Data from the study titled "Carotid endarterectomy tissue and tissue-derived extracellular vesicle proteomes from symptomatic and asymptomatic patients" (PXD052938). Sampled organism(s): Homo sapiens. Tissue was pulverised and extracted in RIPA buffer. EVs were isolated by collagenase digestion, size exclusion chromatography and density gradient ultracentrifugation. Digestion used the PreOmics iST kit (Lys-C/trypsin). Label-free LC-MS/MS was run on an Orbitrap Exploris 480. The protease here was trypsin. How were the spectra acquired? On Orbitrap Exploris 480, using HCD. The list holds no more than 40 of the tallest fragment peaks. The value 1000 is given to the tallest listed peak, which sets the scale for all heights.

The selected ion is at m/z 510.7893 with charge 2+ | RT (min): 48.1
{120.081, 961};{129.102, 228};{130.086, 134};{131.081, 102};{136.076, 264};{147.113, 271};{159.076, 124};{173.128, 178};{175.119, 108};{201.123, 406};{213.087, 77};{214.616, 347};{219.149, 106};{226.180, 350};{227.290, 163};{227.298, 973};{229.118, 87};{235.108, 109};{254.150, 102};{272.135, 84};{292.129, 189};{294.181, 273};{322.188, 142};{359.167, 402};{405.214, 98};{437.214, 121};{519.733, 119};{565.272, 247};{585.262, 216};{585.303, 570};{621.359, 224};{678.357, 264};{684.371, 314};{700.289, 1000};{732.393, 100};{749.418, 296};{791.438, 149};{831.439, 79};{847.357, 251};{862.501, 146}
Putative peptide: ASLQFDLVK
Estimated probability: 0.99
Close rivals: none close
PTMs: none; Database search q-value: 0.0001; Organism: Homo sapiens; Precursor neutral mass: 1019.564 Da; Order not fixed by the main ion series: A1-S2, F5-V8
Fragment annotation:
{120.081, 961} immonium F;{129.102, 228} y(1)-18;{130.086, 134} y(1)-17;{131.081, 102} a(2);{136.076, 264} ?;{147.113, 271} y(1);{159.076, 124} b(2);{173.128, 178} ?;{175.119, 108} ?;{201.123, 406} ?;{213.087, 77} ?;{214.616, 347} ?;{219.149, 106} ?;{226.180, 350} ?;{227.290, 163} ?;{227.298, 973} ?;{229.118, 87} ?;{235.108, 109} ?;{254.150, 102} b(3)-18;{272.135, 84} ?;{292.129, 189} ?;{294.181, 273} ?;{322.188, 142} ?;{359.167, 402} ?;{405.214, 98} ?;{437.214, 121} ?;{519.733, 119} ?;{565.272, 247} ?;{585.262, 216} ?;{585.303, 570} ?;{621.359, 224} y(5);{678.357, 264} ?;{684.371, 314} ?;{700.289, 1000} ?;{732.393, 100} y(6)-17;{749.418, 296} y(6);{791.438, 149} ?;{831.439, 79} ?;{847.357, 251} ?;{862.501, 146} y(7)
Likely also present: ETLLQDFR (2+, m/z 511.27): 175.119 -> y(1), 322.188 -> y(2), 437.214 -> y(3), 565.272 -> y(4), 678.357 -> y(5), 791.438 -> y(6)